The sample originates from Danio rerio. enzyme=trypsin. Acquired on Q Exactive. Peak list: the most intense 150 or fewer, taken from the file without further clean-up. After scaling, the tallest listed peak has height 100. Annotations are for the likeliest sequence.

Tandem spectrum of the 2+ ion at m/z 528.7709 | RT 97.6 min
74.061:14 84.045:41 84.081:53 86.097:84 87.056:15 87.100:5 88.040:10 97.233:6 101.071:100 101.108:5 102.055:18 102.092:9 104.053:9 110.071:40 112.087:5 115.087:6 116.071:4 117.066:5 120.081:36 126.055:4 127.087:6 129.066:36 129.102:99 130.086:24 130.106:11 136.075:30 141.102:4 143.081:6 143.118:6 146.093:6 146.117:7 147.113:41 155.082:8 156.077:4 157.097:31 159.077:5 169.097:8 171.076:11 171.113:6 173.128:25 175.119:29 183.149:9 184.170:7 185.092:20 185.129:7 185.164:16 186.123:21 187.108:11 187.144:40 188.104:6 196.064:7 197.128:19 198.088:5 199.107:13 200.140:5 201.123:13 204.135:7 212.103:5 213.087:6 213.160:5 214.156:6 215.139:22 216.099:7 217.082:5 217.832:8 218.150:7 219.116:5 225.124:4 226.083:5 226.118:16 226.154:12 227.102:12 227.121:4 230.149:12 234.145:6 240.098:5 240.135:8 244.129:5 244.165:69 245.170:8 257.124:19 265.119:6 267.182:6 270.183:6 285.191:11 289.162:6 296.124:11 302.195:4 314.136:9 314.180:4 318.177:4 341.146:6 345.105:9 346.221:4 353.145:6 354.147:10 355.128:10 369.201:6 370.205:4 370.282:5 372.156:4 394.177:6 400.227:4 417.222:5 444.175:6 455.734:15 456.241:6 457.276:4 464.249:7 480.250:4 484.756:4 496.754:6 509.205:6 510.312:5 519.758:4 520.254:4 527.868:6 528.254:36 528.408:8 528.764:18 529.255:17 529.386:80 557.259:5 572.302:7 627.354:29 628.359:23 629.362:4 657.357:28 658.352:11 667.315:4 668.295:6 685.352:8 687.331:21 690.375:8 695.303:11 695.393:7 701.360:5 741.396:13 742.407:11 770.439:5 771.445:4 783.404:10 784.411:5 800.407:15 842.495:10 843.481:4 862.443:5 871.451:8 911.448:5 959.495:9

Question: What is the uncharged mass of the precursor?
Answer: Taking the proton mass 1.00728 off the m/z and then multiplying by 2 gives 1055.527 Da.

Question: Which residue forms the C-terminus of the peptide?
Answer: Lysine, i.e. K.

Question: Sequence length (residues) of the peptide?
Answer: Number of residues: 10.

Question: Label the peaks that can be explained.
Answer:
147.113  y1
244.165  y2
457.276  y4
572.302  y5
687.331  y6
800.407  y7
129.066  b2
257.124  b3
129.102  y1-H2O
130.086  y1-NH3
226.154  y2-H2O
911.448  y8-NH3
455.734  y8-H2O^2
240.098  b3-NH3
101.071  a2
345.105  int DDN
444.175  int DDNV
84.045  imm Q-NH3
84.081  imm K-NH3
86.097  imm L/I
87.056  imm N
88.040  imm D
101.108  imm K
87.100  imm L/I iso1
130.106  y1-H2O iso1
245.170  y2 iso1

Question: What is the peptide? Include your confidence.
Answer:
1. GAQIDDNVPK (prob. 99%)